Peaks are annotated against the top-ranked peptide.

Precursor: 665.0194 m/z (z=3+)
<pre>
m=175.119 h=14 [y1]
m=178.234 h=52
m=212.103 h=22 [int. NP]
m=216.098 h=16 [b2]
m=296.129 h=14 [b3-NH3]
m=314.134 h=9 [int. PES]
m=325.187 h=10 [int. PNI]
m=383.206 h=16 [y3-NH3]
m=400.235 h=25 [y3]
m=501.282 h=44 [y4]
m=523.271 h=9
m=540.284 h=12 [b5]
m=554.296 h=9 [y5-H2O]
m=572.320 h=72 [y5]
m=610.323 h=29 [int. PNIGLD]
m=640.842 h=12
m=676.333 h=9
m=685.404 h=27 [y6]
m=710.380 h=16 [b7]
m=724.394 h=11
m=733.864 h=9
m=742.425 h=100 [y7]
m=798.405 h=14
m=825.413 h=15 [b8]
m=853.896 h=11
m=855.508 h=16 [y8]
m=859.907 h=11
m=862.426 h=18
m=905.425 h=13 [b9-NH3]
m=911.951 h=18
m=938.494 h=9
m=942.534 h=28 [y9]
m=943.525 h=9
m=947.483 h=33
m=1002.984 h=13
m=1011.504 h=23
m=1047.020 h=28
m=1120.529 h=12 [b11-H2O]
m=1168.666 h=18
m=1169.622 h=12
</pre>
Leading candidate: TNPNIGLDPESLGLATPQR, almost certain, 99%
PTMs: none
Molecular formula: C85H141N25O30
Calculated monoisotopic mass: 1992.0276 Da
Error: +4.4 ppm
Intensity explained: 62%
Precursor neutral mass: 1992.036 Da

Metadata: The sample comes from Pyropia haitanensis. Experimental condition: material: thalli; treatment: hydrated (control). Proteins were digested with trypsin. Acquired on Orbitrap Fusion Lumos with HCD.